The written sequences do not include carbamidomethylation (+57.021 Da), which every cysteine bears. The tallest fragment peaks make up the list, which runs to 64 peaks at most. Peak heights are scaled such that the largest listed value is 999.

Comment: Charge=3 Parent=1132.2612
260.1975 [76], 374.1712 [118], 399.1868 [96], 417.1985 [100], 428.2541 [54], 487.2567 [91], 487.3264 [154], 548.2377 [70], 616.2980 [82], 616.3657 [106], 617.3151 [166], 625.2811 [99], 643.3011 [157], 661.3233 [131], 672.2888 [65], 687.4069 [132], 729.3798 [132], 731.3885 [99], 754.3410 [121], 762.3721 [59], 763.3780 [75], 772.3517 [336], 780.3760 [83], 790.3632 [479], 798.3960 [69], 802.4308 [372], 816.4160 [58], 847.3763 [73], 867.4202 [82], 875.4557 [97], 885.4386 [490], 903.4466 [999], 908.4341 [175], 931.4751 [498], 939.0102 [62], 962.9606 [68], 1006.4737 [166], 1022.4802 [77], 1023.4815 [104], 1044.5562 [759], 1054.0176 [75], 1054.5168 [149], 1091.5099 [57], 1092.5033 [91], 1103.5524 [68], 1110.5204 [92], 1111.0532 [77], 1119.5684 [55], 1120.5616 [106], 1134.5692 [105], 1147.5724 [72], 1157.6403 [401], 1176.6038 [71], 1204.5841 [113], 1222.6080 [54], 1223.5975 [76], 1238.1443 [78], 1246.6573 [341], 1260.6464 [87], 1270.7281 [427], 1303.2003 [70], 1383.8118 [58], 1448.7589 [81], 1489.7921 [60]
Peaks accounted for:
260.1975	y2
487.3264	y4
616.3657	y5
687.4069	y6
802.4308	y7
931.4751	y8
1044.5562	y9
1157.6403	y10
1270.7281	y11
1383.8118	y12
1246.6573	y21++
1303.2003	y22++
1489.7921	y25++
417.1985	b4
643.3011	b6
790.3632	b7
903.4466	b8
1147.5724	b10
1260.6464	b11
1238.1443	y21-NH3++
399.1868	b4-H2O
625.2811	b6-H2O
772.3517	b7-H2O
885.4386	b8-H2O
762.3721	a7
875.4557	a8
1119.5684	a10
374.1712	internal PEF
428.2541	internal NSIL
487.2567	internal PEFL
617.3151	internal PFLMQ
780.3760	internal PFLMQY
Peptide matches:
* EISSPEFLPFLMQYQNSILIIEDAENIIK, 99%
Elemental formula: C156H244N34O48S; Monoisotopic mass: 3393.7418 Da; Share of listed intensity explained: 71%; Observed mass: 3393.762 Da; Order not shown by the fragments: E1-S4, P5-E6, P9-F10, M12-S17, N26-I27, I28-K29

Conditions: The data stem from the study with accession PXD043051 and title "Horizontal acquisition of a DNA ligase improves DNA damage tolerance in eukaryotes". The specimen is from Adineta vaga. Sample details: material: whole animal soluble protein extract. For digestion, trypsin was used. Acquisition was done on timsTOF Pro.